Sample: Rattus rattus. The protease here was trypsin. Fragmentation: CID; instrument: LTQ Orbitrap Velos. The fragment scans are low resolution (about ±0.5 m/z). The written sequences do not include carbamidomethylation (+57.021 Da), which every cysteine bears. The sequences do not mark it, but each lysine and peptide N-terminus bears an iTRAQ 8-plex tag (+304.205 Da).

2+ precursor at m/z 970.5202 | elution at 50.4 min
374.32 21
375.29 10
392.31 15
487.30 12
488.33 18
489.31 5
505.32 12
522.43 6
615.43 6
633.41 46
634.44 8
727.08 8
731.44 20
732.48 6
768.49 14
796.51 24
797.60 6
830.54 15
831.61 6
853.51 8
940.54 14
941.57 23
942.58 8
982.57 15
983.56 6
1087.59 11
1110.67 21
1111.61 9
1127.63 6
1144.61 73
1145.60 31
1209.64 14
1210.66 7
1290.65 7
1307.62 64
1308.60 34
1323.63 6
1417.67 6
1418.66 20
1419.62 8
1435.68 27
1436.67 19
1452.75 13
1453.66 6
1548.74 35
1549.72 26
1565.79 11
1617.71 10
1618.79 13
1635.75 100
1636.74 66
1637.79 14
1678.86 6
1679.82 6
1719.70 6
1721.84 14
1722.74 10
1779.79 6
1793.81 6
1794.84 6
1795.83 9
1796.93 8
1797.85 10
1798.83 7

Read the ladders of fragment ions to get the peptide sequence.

Taking the precursor at m/z 970.5202 with its charge of 2+, we get a neutral mass of 1939.026 Da.

y ladder, starting at 19.018 for water plus a proton, read from the C-terminus:
y ion 375.29: +356.27 = a gap, left open
y ion 488.33: +113.04 = L/I
y ion 731.44: +243.11 = possibly D + Q, or E + N, or G + W, or R + S
y ion 830.54: +99.10 = V
y ion 1087.59: +257.05 = possibly A + W, or C(+57.02) + P, or E + Q, or R + T
y ion 1144.61: +57.02 = G
y ion 1307.62: +163.01 = Y
y ion 1548.74: +241.12 = possibly L/I + Q
Intact peptide (MH+) less the final y ion: 391.29 = S with the terminal +304.21

b ladder, starting at 1.007 for a proton, read from the N-terminus:
b1 392.31: +391.30 = S with the terminal +304.21
b2 505.32: +113.01 = L/I
b3 633.41: +128.09 = Q
b4 796.51: +163.10 = Y
b5 853.51: +57.00 = G
b6 982.57: +129.06 = E
b7 1110.67: +128.10 = Q
b8 1209.64: +98.97 = V
b9 1323.63: +113.99 = N
b10 1452.75: +129.12 = E
b11 1565.79: +113.04 = L/I
b12 1678.86: +113.07 = L/I
Remaining mass between the last b ion and MH+ - H2O: 243.16 = possibly D + Q, or E + N, or G + W, or R + S

Partial sequence: SLQYGEQVNELL<gap 243.16>. Each L may be isoleucine.

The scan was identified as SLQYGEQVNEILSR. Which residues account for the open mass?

243.16 Da is SR, whose residues add up to 243.133.
Peptide mass: 1939.032 Da (calculated).

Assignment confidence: almost certain, 99%
Fragment annotation: y3 +LSR = 375.29, y4 +I = 488.33, y6 +NE = 731.44, y7 +V = 830.54, y9 +EQ = 1087.59, y10 +G = 1144.61, y11 +Y = 1307.62, y13 +LQ = 1548.74, b1 +S = 392.31, b2 +L = 505.32, b3 +Q = 633.41, b4 +Y = 796.51, b5 +G = 853.51, b6 +E = 982.57, b7 +Q = 1110.67, b8 +V = 1209.64, b9 +N = 1323.63, b10 +E = 1452.75, b11 +I = 1565.79, b12 +L = 1678.86, y8-H2O = 940.54, y8-NH3 = 941.57, y10-NH3 = 1127.63, y11-NH3 = 1290.65, y12-H2O = 1417.67, y12-NH3 = 1418.66, b2-H2O = 487.30, b3-H2O = 615.43, a4 = 768.49, y12 or b10-NH3 = 1435.68, y4 isotope = 489.31, b3 isotope = 634.44, y6 isotope = 732.48, b4 isotope = 797.60, y7 isotope = 831.61, y8-NH3 isotope = 942.58, b6 isotope = 983.56, b7 isotope = 1111.61, y10 isotope = 1145.60, b8 isotope = 1210.66, y11 isotope = 1308.60, y12-NH3 isotope = 1419.62, b10 isotope = 1453.66, y13 isotope = 1549.72, b12 isotope = 1679.82